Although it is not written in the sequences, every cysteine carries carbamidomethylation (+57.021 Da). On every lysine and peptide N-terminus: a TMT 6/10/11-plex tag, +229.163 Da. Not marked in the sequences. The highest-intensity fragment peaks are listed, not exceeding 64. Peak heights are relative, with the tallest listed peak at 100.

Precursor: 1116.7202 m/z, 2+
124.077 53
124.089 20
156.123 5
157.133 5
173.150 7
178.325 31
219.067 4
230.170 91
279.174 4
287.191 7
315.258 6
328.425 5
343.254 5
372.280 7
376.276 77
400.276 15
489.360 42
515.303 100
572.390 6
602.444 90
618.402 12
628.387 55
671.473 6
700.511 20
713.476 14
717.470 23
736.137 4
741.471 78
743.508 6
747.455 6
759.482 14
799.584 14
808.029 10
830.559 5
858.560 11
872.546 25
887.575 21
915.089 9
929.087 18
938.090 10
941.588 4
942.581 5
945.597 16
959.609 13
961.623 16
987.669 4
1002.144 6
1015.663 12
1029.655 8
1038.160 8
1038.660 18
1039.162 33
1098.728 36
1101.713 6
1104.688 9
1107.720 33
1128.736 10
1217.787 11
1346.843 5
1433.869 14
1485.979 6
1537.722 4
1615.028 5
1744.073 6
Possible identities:
1) LKVSELKEELK (99%)
PTMs: only the fixed ones | Theoretical neutral mass: 2231.4276 Da | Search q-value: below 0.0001 | Source protein: Heterogeneous nuclear ribonucleoprotein U (HNRNPU, Q00839) | Protein positions: 11-21 | Protein's organism: Homo sapiens | Precursor neutral mass: 2231.426 Da | Residues whose order the peaks leave open: none
Identified fragments: 376.276 y1 +K, 489.360 y2 +L, 618.402 y3 +E, 747.455 y4 +E, 1104.688 y5 +K, 1217.787 y6 +L, 1346.843 y7 +E, 1433.869 y8 +S, 945.597 y10(2+) +KV, 343.254 b1 +L, 700.511 b2 +K, 799.584 b3 +V, 1015.663 b5 +SE, 1128.736 b6 +L, 1485.979 b7 +K, 743.508 b7(2+), 1615.028 b8 +E, 808.029 b8(2+), 1744.073 b9 +E, 872.546 b9(2+), 929.087 b10(2+) +L, 315.258 a1, 1107.720 prec-H2O(2+), 230.170 cleaved tag

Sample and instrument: The sample derives from Homo sapiens. Conditions of this sample: material: cultured cells. Protease used: trypsin. The fragmentation method was HCD, and the measurements were made on Orbitrap Fusion Lumos.